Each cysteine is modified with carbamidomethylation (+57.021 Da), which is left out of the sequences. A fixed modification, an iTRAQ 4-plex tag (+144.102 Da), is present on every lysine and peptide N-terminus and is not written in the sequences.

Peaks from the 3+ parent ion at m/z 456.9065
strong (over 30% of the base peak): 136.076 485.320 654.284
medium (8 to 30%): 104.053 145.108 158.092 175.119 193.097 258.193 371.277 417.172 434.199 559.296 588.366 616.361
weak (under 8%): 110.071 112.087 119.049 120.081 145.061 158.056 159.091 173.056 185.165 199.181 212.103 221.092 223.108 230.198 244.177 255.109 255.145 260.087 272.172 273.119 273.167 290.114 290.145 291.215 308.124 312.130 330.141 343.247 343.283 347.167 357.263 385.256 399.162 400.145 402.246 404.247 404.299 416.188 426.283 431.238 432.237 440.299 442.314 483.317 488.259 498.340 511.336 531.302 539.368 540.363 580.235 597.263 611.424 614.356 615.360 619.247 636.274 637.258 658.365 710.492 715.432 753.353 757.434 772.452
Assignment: LLNMVGYSGDR, probability 99%
Formula: C56[13C]3H97N16[15N]O18S
Mass error: -0.9 ppm
Explained intensity: 80%
Cleavages seen: 10 of 10
Source protein: Tetratricopeptide repeat domain 39D (Ttc39d, Q0VF76)
Observed mass: 1367.698 Da
Residues whose order the peaks leave open: none
Annotated peaks: 175.119 is y1, 290.145 is y2, 347.167 is y3, 434.199 is y4, 597.263 is y5, 654.284 is y6, 753.353 is y7, 258.193 is b1, 371.277 is b2, 485.320 is b3, 616.361 is b4, 715.432 is b5, 772.452 is b6, 158.092 is y1-NH3, 273.119 is y2-NH3, 330.141 is y3-NH3, 416.188 is y4-H2O, 417.172 is y4-NH3, 580.235 is y5-NH3, 636.274 is y6-H2O, 637.258 is y6-NH3, 230.198 is a1, 343.283 is a2, 588.366 is a4, 145.061 is internal SG, 173.056 is internal GD, 193.097 is internal GY-CO, 221.092 is internal GY, 260.087 is internal SGD, 290.114 is internal GYS-H2O, 308.124 is internal GYS, 104.053 is imm. M, 112.087 is imm. R-NH3, 136.076 is imm. Y, 145.108 is tag ion

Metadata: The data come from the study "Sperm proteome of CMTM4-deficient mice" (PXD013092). Biological source: Mus musculus. Sample conditions: material: sperm; itraq mix: Cmtm4 knockout and wild type. Proteins were cut into peptides with trypsin. Data acquired on Q Exactive.